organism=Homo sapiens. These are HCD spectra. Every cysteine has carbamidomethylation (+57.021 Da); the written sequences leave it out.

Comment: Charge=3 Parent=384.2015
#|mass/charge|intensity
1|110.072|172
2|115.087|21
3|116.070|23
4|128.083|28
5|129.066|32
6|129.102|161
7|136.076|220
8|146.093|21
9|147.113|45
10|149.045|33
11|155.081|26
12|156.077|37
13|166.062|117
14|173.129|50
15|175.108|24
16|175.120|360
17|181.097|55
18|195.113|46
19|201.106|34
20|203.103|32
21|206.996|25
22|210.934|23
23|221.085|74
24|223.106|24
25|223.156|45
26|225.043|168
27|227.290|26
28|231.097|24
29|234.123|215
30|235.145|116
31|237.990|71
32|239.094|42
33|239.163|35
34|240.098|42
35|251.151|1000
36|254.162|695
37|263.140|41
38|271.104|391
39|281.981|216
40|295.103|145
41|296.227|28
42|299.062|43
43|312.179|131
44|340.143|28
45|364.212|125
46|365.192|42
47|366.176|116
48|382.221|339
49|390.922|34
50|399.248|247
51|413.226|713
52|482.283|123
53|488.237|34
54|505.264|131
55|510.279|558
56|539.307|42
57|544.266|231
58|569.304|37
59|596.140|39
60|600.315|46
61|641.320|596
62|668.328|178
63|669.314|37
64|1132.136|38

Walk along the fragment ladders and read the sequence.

The precursor ion (m/z 384.2015, charge 3+) has a neutral mass of 1149.583 Da.

y-ion series, C-terminus onward, starting at 19.018 (water plus a proton):
y1 175.120: +156.102 = R
y2 312.179: +137.059 = H
y3 413.226: +101.047 = T
y4 544.266: +131.040 = M
y5 641.320: +97.054 = P
MH+ - last y ion: 509.27 = an open gap

b series (read from the N-terminus; start 1.007, a proton):
b2 254.162: +253.155 = a gap that may be P + R (this step gives no order)
b3 382.221: +128.059 = Q
b4 510.279: +128.058 = Q

These singly charged ions give only part of the sequence: (253.155 Da)QQPMTHR.

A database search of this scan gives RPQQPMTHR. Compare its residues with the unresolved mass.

RP weighs 253.154, for the gap of 253.155.
The peptide's calculated mass is 1149.583 Da.

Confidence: 99%
Fragment ions: 110.072 (H immonium); 175.120 (y1); 254.162 (b2); 312.179 (y2); 364.212 (b3-H2O); 365.192 (b3-NH3); 382.221 (b3); 413.226 (y3); 482.283 (a4); 510.279 (b4); 544.266 (y4); 641.320 (y5)